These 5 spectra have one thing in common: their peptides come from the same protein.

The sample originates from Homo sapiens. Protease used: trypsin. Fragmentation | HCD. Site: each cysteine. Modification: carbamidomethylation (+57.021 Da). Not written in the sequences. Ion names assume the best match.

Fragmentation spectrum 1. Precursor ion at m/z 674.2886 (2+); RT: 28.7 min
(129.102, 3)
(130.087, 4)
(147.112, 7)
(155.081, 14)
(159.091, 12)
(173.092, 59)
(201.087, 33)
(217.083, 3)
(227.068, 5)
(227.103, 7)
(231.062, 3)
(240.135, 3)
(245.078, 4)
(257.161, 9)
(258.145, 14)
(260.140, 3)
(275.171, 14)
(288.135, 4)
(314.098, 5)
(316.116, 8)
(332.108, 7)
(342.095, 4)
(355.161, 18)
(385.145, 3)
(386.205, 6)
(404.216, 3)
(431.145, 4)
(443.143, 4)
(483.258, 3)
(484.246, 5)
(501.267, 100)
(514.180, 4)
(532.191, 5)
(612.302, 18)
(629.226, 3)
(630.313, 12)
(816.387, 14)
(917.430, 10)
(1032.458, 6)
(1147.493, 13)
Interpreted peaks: y4 = 501.267 | a2 = 173.092 | b2 = 201.087 | internal PEQ = 355.161 | y5-18 = 612.302 | y6 = 816.387 | y2 = 275.171 | y2-17 = 258.145 | y9 = 1147.493 | y5 = 630.313 | Imm-W = 159.091 | y7 = 917.430 | y2-18 = 257.161 | b3 = 316.116 | internal EP = 227.103 | internal DDT = 332.108 | y1 = 147.112 | y8 = 1032.458 | y3-18 = 386.205 | y4-17 = 484.246 | b5 = 532.191 | internal DDT-18 = 314.098 | internal ED-18 = 227.068 | b5-18 = 514.180 | b4 = 431.145 | internal TW = 288.135 | internal ED = 245.078 | y1-17 = 130.087 | y1-18 = 129.102 | internal DD = 231.062 | internal TW-28 = 260.140 | y4-18 = 483.258 | y3 = 404.216 | internal DT = 217.083
First choice: AEDDTWEPEQK
Posterior probability: 0.99

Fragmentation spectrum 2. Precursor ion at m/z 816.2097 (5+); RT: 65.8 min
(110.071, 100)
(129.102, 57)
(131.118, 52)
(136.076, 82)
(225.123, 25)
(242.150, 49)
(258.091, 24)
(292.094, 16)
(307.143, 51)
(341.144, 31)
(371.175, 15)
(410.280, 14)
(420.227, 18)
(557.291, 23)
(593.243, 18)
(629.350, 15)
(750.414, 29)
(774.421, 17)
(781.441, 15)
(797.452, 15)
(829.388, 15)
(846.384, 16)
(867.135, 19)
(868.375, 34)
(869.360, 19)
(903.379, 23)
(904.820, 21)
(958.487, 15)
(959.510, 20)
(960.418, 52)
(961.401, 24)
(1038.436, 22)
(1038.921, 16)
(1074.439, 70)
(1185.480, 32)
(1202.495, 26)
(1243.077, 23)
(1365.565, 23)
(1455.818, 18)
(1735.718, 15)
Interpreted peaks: Imm-H = 110.071 | Imm-Y = 136.076 | y9 = 1074.439 | y1-18 = 129.102 | y8 = 960.418 | y2 = 307.143 | b2 = 242.150 | y14^2 = 868.375 | y10-17 = 1185.480 | internal PGAD = 341.144 | y10 = 1202.495 | b2-17 = 225.123 | y16^2 = 961.401 | internal PC = 258.091 | y4 = 557.291 | y11 = 1365.565 | y7 = 903.379 | y22^2 = 1243.077 | y18^2 = 1038.436 | b26^3 = 904.820 | b25^3 = 867.135 | b14 = 1455.818 | y3 = 420.227 | y10-17^2 = 593.243 | b7 = 774.421 | internal GSM[Oxidation] = 292.094 | y14 = 1735.718 | b9 = 958.487 | b12^2 = 629.350 | b23^3 = 781.441 | internal PCL = 371.175
First choice: LQGSM[Oxidation]LKPSSLVVVHPLAKPGADPCLYQNGGCEHICK
Posterior probability: 0.99

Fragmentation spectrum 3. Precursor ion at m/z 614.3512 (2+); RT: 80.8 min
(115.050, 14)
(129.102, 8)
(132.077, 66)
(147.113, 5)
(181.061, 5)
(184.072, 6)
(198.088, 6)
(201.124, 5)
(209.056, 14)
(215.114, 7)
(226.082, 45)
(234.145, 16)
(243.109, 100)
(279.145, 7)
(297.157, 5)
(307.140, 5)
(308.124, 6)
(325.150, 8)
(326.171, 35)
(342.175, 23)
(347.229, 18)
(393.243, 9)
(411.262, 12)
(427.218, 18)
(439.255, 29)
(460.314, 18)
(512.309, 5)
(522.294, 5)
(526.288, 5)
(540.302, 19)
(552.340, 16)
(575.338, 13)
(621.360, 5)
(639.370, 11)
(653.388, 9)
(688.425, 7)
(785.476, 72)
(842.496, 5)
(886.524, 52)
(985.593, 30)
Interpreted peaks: b2 = 243.109 | y7 = 785.476 | y8 = 886.524 | b2-17 = 226.082 | internal PLD = 326.171 | y9 = 985.593 | internal PLDI = 439.255 | b3 = 342.175 | internal TPLD = 427.218 | y4 = 460.314 | y3 = 347.229 | y2 = 234.145 | internal PLDIL = 552.340 | y5 = 575.338 | internal VTPL = 411.262 | internal PLDILS = 639.370 | y7^2 = 393.243 | b3-17 = 325.150 | y1-18 = 129.102 | a2 = 215.114 | y6 = 688.425 | y1 = 147.113 | internal VT = 201.124
First choice: NQVTPLDILSK
Posterior probability: 0.99

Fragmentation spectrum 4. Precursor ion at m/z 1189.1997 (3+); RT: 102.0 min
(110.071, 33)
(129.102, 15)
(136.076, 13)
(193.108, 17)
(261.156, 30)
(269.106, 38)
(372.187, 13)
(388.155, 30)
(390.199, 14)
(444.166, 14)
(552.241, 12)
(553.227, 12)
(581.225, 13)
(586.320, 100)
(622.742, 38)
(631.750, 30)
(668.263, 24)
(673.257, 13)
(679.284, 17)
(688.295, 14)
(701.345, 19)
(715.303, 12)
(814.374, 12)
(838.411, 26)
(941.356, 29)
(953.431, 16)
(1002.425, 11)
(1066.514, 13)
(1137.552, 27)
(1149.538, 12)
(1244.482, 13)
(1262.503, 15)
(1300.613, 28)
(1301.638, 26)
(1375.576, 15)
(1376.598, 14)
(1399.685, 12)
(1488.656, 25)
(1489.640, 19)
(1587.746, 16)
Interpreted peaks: y5 = 586.320 | b11-18^2 = 622.742 | b2 = 269.106 | Imm-H = 110.071 | y2 = 261.156 | b3-18 = 388.155 | b11^2 = 631.750 | b8 = 941.356 | y11 = 1300.613 | y10 = 1137.552 | y7 = 838.411 | b13 = 1488.656 | b5 = 668.263 | y6 = 701.345 | b12-18^2 = 679.284 | y14 = 1587.746 | y8 = 953.431 | y1-18 = 129.102 | b11 = 1262.503 | b12 = 1375.576 | y3 = 390.199 | b12^2 = 688.295 | y9 = 1066.514 | Imm-Y = 136.076 | b10^2 = 581.225 | y3-18 = 372.187 | b11-18 = 1244.482 | y12 = 1399.685 | b4 = 553.227
First choice: HMHFDGTDYGTLLSQQM[Oxidation]GMVYALDHDPVENK
Posterior probability: 0.95

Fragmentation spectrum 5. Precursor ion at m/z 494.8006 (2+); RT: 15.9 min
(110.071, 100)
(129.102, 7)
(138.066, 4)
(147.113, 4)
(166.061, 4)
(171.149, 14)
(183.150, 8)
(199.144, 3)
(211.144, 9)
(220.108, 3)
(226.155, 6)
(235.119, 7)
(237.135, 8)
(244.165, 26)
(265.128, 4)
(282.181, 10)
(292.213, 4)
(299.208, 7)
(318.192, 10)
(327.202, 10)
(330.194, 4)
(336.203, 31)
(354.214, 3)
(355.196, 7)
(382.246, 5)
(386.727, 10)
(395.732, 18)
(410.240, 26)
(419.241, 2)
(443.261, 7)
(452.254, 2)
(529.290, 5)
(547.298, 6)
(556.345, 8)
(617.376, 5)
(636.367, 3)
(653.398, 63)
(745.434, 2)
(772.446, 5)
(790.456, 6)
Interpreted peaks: Imm-H = 110.071 | y6 = 653.398 | b3 = 336.203 | internal PLAQ = 410.240 | y2 = 244.165 | y7^2 = 395.732 | a2 = 171.149 | internal PLA = 282.181 | b3-18 = 318.192 | y6^2 = 327.202 | internal PL = 211.144 | internal VH = 237.135 | y5 = 556.345 | internal PL-28 = 183.150 | y4 = 443.261 | y3-17 = 355.196 | internal HP = 235.119 | y1-18 = 129.102 | y2-18 = 226.155 | y7 = 790.456 | b6 = 617.376 | y1 = 147.113 | y3-18 = 354.214 | y6-17 = 636.367 | b2 = 199.144 | internal HPLA = 419.241 | b7 = 745.434
First choice: VVHPLAQPK
Posterior probability: 0.99

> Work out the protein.
Pro-epidermal growth factor (EGF, P01133).

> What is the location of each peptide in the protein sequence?
VVHPLAQPK (297-305), AEDDTWEPEQK (306-316), HMHFDGTDYGTLLSQQMGMVYALDHDPVENK (495-525), LQGSMLKPSSLVVVHPLAKPGADPCLYQNGGCEHICK (721-757), NQVTPLDILSK (798-808).

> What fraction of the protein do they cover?
99 of 1207 residues, which is 8%.